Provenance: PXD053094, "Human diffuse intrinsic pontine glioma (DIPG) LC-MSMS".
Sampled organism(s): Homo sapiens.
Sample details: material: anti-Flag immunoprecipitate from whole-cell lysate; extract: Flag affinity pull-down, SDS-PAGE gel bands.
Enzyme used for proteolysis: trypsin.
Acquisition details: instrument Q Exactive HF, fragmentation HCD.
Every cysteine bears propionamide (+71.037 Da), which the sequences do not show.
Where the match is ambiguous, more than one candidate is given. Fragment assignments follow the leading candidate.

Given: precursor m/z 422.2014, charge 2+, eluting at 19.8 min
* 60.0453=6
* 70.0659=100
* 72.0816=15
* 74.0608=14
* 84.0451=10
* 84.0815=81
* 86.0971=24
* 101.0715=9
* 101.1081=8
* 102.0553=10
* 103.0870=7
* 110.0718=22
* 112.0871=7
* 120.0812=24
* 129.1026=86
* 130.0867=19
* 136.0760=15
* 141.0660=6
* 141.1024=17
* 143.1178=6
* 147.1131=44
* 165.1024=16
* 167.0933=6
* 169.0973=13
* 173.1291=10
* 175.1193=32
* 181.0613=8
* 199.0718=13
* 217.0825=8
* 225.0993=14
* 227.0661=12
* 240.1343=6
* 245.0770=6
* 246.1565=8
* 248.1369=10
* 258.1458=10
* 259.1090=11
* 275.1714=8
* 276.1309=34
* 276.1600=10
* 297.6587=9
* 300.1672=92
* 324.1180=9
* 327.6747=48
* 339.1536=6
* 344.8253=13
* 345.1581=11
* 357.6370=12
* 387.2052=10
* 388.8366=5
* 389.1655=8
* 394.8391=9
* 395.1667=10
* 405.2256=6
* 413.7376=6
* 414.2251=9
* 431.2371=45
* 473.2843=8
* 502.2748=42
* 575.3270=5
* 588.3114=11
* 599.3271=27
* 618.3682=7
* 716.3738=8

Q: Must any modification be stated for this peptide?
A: None.

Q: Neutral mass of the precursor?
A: Using (m/z − 1.00728) × 2, the mass is 842.388 Da.

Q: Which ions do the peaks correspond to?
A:
mz,ion
70.0659,imm P
84.0451,imm E-H2O
101.0715,imm Q
102.0553,a1
112.0871,imm R-NH3
175.1193,y1
217.0825,a2
227.0661,b2-H2O
245.0770,b2
246.1565,y2
300.1672,y6^2
324.1180,b3-H2O
431.2371,y4
502.2748,y5
599.3271,y6

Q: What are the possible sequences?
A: EDPAGQAR
Est. probability: 98%
Could also be: none close

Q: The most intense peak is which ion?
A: m/z: 70.0659 | Ion: imm P | Description: the immonium ion of proline